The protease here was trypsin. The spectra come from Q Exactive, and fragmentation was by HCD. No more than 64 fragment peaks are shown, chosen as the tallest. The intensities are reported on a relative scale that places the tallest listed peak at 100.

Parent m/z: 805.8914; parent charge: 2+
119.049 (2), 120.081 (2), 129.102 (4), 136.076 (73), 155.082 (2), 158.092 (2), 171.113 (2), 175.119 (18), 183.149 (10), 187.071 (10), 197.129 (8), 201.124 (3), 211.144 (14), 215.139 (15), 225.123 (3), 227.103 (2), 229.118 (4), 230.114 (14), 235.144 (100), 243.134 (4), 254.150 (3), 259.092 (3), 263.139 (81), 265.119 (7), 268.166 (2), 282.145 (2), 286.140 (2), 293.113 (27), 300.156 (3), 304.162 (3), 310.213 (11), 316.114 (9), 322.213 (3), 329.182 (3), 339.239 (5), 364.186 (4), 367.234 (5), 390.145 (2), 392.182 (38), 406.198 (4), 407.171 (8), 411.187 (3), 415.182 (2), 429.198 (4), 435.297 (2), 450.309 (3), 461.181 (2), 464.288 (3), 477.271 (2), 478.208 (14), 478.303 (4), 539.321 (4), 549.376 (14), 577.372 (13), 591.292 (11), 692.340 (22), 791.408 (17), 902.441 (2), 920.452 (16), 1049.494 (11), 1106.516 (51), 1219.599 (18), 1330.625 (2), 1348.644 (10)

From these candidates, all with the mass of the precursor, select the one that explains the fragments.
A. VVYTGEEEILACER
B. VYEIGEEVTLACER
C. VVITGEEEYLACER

B, VYEIGEEVTLACER. Count the b and y ions that match: 5 for A, 14 for B and 5 for C.

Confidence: near certain, 99%
Annotation: 136.076 imm(Y) | 158.092 y1-NH3 | 171.113 internal IG | 175.119 y1 | 187.071 internal GE | 197.129 internal TL-H2O | 201.124 internal VT | 215.139 internal TL | 225.123 internal EI-H2O | 229.118 internal EV | 235.144 a2 | 243.134 internal EI | 259.092 internal EE | 263.139 b2 | 265.119 internal YE-CO | 282.145 internal EIG-H2O | 293.113 internal YE | 300.156 internal EIG | 304.162 y2 | 316.114 internal GEE | 364.186 a3 | 390.145 y3-NH3 | 392.182 b3 | 406.198 internal YEI | 407.171 y3 | 415.182 internal GEEV | 429.198 internal EIGE | 461.181 y4-NH3 | 478.208 y4 | 591.292 y5 | 692.340 y6 | 791.408 y7 | 902.441 y8-H2O | 920.452 y8 | 1049.494 y9 | 1106.516 y10 | 1219.599 y11 | 1330.625 y12-H2O | 1348.644 y12